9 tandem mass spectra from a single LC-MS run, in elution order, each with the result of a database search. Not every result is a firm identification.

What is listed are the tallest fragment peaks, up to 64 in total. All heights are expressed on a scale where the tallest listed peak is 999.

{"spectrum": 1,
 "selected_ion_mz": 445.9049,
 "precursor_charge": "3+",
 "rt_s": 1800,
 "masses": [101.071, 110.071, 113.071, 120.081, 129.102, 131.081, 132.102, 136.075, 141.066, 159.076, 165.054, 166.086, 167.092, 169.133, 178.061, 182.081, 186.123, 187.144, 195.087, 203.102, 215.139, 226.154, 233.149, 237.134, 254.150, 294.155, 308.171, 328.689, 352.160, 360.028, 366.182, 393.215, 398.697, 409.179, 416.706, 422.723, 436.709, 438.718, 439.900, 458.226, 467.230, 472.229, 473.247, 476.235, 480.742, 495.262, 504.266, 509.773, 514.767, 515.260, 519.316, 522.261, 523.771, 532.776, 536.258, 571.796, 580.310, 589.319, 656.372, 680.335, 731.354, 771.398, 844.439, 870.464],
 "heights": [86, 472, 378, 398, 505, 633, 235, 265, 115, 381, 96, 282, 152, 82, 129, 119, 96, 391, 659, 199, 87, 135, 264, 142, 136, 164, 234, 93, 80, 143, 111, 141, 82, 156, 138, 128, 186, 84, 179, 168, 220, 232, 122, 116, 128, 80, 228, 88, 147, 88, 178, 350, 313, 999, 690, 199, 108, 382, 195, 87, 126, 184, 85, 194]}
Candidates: {"GTIGHVDHGKTTL": "99%"}
PTMs: none | Explained intensity: 45% | Protein: Elongation factor Tu, mitochondrial (TUFM, P49411) | Location: 64-76 | Protein's organism: Homo sapiens
Peaks accounted for:
mz,ion
110.071,imm(H)
131.081,a2
132.102,y1
141.066,b2-H2O
159.076,b2
215.139,y2-H2O
233.149,y2
254.150,b3-H2O
294.155,int GHV
308.171,int IGH
328.689,y6++
352.160,int HVD
393.215,y11+++
409.179,int GHVD
439.900,precursor-H2O+++
495.262,y9-H2O++
504.266,y9++
519.316,y5
523.771,y10-H2O++
532.776,y10++
580.310,y11-H2O++
589.319,y11++
656.372,y6
680.335,b7
771.398,y7
870.464,y8

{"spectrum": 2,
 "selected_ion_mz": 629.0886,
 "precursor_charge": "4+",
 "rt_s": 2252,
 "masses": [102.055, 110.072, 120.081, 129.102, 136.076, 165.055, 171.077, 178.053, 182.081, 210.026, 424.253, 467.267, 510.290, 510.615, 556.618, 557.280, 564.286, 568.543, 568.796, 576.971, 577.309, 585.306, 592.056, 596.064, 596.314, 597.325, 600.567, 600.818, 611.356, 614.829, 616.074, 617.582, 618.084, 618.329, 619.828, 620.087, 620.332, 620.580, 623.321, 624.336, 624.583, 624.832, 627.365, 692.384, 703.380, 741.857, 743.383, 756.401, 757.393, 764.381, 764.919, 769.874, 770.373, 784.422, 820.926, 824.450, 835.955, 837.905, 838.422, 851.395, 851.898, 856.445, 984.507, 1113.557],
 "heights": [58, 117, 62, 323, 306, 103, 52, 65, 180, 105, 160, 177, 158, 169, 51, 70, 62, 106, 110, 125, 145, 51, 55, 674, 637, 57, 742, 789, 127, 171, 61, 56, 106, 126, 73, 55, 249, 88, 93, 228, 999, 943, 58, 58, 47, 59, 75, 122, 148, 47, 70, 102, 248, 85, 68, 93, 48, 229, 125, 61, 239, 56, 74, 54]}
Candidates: {"KRQLEEAEEEAQRANASRRKL with an M+1 precursor": "90%"}
PTMs: none | Explained intensity: 32% | Protein: Myosin-9 (MYH9, P35579) | Location: 1876-1896 | Protein's organism: Homo sapiens
Peaks accounted for:
mz,ion
102.055,imm(E)
424.253,y11+++
467.267,y12+++
557.280,b9++
576.971,y15+++
577.309,y15+++ isotope
624.336,precursor-H2O++++
624.583,precursor-NH3++++
624.832,precursor-NH3++++ isotope
627.365,y11-NH3++
743.383,y19+++
756.401,y13-NH3++
764.919,y13++
784.422,b6
820.926,y14-NH3++
856.445,y15-NH3++
984.507,b8
1113.557,b9

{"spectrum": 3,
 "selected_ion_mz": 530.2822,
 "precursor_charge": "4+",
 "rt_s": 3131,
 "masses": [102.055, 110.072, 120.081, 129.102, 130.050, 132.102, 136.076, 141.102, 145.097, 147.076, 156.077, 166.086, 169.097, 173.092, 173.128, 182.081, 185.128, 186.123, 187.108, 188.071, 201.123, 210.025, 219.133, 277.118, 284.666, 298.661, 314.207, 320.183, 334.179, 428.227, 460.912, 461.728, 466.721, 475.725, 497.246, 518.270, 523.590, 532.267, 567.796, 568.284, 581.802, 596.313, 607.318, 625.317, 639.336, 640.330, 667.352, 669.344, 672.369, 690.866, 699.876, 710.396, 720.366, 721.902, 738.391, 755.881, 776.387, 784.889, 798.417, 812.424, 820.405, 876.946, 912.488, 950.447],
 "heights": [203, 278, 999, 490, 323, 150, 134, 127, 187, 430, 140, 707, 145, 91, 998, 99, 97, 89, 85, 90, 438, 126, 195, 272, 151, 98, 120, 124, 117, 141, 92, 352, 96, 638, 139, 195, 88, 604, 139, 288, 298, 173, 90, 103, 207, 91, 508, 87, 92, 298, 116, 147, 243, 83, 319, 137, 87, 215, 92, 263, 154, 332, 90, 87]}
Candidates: {"VGRDPAAAPATGNRN[Deamidated]THLVSL": "45%", "VGRDPAAAPATGN[Deamidated]RNTHLVSL": "35%"}
Peaks accounted for (top candidate):
mz,ion
110.072,imm(H)
129.102,a2
132.102,y1
201.123,y2-H2O
219.133,y2
298.661,b6++
334.179,b7++
428.227,b4
460.912,y13+++
596.313,b6
667.352,b7
690.866,y13++
710.396,a8
738.391,b8

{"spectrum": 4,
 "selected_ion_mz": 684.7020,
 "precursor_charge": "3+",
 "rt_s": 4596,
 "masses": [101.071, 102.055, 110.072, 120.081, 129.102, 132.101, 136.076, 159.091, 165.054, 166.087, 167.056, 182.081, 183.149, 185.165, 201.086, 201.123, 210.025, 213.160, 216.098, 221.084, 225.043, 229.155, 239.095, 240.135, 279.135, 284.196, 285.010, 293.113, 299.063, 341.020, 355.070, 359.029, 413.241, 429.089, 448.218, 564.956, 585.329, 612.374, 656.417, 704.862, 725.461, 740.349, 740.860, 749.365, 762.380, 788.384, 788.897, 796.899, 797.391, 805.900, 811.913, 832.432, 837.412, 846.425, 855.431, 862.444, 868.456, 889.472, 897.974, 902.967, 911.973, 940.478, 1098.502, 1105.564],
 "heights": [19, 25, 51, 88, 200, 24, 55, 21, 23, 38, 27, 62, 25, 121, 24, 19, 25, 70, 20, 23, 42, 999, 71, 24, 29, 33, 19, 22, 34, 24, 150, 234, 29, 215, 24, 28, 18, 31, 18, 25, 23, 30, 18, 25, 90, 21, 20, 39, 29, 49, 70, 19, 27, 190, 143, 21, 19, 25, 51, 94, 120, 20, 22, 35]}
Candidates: {"VIAEKALKC[Carbamidomethyl]EEHDVSLPL with an M+1 precursor": "99%"}
PTMs: carbamidomethylation on C9 | Explained intensity: 52% | Protein: Ganglioside-induced differentiation-associated protein 1 (GDAP1, Q8TB36) | Location: 43-60 | Protein's organism: Homo sapiens
Peaks accounted for:
mz,ion
102.055,imm(E)
110.072,imm(H)
132.101,y1
185.165,a2
201.086,int AE
201.123,int SL
213.160,b2
229.155,y2
284.196,b3
413.241,b4
612.374,b6
704.862,b12++
725.461,b7
762.380,b13++
811.913,b14++
846.425,b15-H2O++
855.431,b15++
902.967,b16-H2O++
911.973,b16++

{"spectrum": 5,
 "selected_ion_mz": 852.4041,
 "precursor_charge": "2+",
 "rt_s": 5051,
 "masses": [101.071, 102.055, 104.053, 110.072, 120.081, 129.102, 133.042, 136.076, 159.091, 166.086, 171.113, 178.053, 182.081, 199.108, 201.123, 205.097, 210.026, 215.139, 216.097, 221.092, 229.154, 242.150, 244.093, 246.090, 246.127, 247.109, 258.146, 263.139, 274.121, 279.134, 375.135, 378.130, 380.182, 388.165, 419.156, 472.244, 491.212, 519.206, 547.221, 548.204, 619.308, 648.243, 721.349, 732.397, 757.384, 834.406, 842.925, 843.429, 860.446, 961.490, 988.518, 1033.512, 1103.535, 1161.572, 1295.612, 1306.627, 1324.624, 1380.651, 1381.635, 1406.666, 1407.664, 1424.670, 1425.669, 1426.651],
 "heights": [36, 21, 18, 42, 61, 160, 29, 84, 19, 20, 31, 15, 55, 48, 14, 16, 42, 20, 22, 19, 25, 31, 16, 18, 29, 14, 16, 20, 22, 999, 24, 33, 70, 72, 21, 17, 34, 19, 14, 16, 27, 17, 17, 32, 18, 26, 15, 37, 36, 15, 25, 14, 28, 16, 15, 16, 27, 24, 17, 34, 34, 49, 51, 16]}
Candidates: {"IKDDFLQQN[Deamidated]GYTPY with an M+1 precursor": "90%"}
PTMs: deamidation on N9 | Explained intensity: 66% | Protein: V-type proton ATPase catalytic subunit A (ATP6V1A, P38606) | Location: 515-528 | Protein's organism: Homo sapiens
Peaks accounted for:
mz,ion
101.071,imm(Q)
120.081,imm(F)
136.076,imm(Y)
171.113,int TP-CO
182.081,y1
199.108,int TP
216.097,int QN[Deamidated]-CO
221.092,int GY
242.150,int LQ
244.093,int QN[Deamidated]
279.134,y2
378.130,int DDF
380.182,y3
472.244,b4
491.212,int DDFL
619.308,b5
732.397,b6
843.429,b7-NH3
860.446,b7
988.518,b8
1103.535,b9
1406.666,b12-H2O
1407.664,b12-H2O isotope
1424.670,b12
1425.669,b12 isotope

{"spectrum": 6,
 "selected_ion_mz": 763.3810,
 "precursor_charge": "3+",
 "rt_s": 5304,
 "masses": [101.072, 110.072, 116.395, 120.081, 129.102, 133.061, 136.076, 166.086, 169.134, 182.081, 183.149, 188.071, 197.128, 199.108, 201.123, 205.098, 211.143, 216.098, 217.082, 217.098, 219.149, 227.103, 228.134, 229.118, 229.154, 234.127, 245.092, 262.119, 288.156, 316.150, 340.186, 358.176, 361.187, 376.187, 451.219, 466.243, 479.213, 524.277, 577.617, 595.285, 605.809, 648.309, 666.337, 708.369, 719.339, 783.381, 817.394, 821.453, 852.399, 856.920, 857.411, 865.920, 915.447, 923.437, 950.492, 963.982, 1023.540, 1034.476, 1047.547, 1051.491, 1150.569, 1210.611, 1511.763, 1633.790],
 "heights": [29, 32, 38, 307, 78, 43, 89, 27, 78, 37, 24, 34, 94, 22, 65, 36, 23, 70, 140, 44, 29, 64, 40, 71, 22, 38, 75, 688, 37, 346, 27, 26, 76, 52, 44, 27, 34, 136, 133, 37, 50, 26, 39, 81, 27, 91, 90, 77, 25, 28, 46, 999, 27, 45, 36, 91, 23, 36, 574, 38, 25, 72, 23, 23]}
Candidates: {"FNVPVPPEGSEANEELRQKF with an M+1 precursor": "90%"}
PTMs: none | Explained intensity: 49% | Protein: Protein kinase C beta type (PRKCB, P05771) | Location: 286-305 | Protein's organism: Homo sapiens
Peaks accounted for:
mz,ion
101.072,imm(Q)
120.081,imm(F)
166.086,y1
169.134,int VP-CO
197.128,int VP
199.108,int PE-CO
217.082,int SE
227.103,int PE
245.092,b2-NH3
262.119,b2
361.187,b3
817.394,y14++
856.920,y15-H2O++
857.411,y15-NH3++
865.920,y15++
915.447,y16++
963.982,y17++
1633.790,y14

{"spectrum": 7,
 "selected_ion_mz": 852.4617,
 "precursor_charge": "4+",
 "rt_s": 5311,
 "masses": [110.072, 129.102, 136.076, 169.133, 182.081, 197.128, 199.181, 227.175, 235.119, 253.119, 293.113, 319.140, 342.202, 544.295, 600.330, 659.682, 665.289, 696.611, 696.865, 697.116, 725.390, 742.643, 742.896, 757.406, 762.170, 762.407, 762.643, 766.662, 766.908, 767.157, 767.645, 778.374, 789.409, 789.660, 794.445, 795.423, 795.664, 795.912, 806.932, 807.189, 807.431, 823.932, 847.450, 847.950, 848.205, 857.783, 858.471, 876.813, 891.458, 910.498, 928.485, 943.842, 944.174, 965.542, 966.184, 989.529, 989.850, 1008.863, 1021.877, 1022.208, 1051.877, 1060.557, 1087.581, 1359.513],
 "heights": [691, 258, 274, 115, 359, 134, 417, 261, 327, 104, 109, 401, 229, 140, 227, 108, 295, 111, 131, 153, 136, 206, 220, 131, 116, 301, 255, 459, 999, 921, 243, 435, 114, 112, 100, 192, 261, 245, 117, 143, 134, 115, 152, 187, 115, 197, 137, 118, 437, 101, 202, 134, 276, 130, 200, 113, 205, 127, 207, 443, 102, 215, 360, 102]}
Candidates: {"ILDPHTAVAKVVADRVQDKTC[Carbamidomethyl]PVIISSTAHY with an M+2 precursor": "90%"}
PTMs: carbamidomethylation on C21 | Explained intensity: 53% | Protein: Threonine synthase-like 1 (THNSL1, Q8IYQ7) | Location: 638-668 | Protein's organism: Homo sapiens
Peaks accounted for:
mz,ion
110.072,imm(H)
136.076,imm(Y)
182.081,y1
199.181,a2
227.175,b2
319.140,y2
342.202,b3
544.295,y10++
665.289,y6
766.662,y28++++
766.908,y28++++ isotope
767.157,y28++++ 2nd isotope
778.374,y7
847.450,precursor-H2O++++
891.458,y8
943.842,y26+++
944.174,y26+++ isotope
989.529,y27+++
1021.877,y28+++
1022.208,y28+++ isotope
1087.581,y10

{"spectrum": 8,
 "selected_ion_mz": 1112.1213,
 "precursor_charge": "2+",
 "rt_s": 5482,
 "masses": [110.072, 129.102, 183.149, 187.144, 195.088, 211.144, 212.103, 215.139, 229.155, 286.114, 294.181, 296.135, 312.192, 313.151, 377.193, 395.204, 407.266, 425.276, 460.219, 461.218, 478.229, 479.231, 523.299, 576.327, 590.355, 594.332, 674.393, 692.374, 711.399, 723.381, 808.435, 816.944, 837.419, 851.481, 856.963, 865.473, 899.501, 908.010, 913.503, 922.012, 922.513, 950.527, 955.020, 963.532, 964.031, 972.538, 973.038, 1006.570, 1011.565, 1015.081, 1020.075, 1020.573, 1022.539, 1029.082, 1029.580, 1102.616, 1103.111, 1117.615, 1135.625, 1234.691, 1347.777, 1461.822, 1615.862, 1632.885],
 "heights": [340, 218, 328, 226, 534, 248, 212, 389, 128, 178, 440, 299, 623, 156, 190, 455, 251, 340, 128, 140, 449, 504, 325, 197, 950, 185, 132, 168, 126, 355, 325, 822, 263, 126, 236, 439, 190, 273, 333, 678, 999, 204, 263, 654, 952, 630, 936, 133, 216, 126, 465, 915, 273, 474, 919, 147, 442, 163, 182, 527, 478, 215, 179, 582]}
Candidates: {"HGTVKAENGKLVINGNPITIF with an M+1 precursor": "99%"}
PTMs: none | Explained intensity: 84% | Protein: Glyceraldehyde-3-phosphate dehydrogenase (GAPDH, P04406) | Location: 57-77 | Protein's organism: Homo sapiens
Peaks accounted for:
mz,ion
110.072,imm(H)
183.149,int PI-CO
187.144,int IT-CO
195.088,b2
211.144,int PI
212.103,int NP
215.139,int IT
286.114,int NGN
294.181,int PIT-H2O
296.135,b3
312.192,int PIT
377.193,b4-H2O
395.204,b4
425.276,int PITI
523.299,b5
576.327,b6-H2O
590.355,y5
594.332,b6
674.393,b13++
723.381,b7
808.435,b16-NH3++
816.944,b16++
837.419,b8
856.963,b17-NH3++
865.473,b17++
913.503,b18-NH3++
922.012,b18++
922.513,b18++ isotope
963.532,b19-H2O++
964.031,b19-NH3++
972.538,b19++
973.038,b19++ isotope
1020.075,b20-H2O++
1020.573,b20-NH3++
1022.539,b10
1029.082,b20++
1029.580,b20++ isotope
1102.616,precursor-H2O++
1103.111,precursor-NH3++
1117.615,b11-H2O
1135.625,b11
1234.691,b12
1347.777,b13
1461.822,b14
1615.862,b16-NH3
1632.885,b16

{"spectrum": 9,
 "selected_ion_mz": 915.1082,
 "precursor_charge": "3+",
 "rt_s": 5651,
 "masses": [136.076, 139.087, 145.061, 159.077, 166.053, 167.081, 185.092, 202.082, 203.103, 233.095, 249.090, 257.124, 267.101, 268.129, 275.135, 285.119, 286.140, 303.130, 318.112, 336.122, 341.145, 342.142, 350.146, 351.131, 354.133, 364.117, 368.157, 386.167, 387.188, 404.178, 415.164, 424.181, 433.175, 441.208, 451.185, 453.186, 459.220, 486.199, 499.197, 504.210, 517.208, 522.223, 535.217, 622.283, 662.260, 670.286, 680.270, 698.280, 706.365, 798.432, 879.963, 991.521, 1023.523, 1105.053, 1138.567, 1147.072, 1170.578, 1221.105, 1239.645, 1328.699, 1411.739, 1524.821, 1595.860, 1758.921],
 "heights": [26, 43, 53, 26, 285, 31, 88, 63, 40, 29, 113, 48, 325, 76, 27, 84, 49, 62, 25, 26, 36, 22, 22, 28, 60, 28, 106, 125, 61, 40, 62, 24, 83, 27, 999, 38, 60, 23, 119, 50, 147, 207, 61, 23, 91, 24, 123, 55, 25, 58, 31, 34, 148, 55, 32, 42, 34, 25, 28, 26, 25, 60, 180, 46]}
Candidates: {"SGGTTMYPGIADRMQKEITALAPSTM[Oxidation]": "90%"}
PTMs: oxidation on M26 | Explained intensity: 74%
Peaks accounted for:
mz,ion
136.076,imm(Y)
145.061,b2
159.077,int GT
166.053,y1
167.081,int PS-H2O
185.092,int PS
202.082,b3
203.103,y2-CH4SO
233.095,int TM
249.090,y2-H2O
267.101,y2
268.129,int PST-H2O
275.135,a4
285.119,b4-H2O
286.140,int PST
303.130,b4
336.122,y3-H2O
354.133,y3
386.167,b5-H2O
387.188,y4-CH4SO
404.178,b5
433.175,y4-H2O
451.185,y4
504.210,y5-H2O
517.208,b6-H2O
522.223,y5
535.217,b6
670.286,a7
680.270,b7-H2O
698.280,b7
991.521,y19-CH4SO++
1023.523,y19++
1105.053,y20++
1138.567,y21-CH4SO++
1147.072,b22++
1170.578,y21++
1221.105,y22++

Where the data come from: Origin (species): Homo sapiens. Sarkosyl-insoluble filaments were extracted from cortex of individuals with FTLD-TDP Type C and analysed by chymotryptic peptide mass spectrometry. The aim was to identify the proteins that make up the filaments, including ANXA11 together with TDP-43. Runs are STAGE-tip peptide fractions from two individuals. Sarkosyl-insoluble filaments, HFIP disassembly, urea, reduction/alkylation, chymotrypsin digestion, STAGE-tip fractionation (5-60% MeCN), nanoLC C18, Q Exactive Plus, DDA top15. The digest was prepared with chymotrypsin. Mass spectrometer: Q Exactive Plus. Fragmentation method: HCD.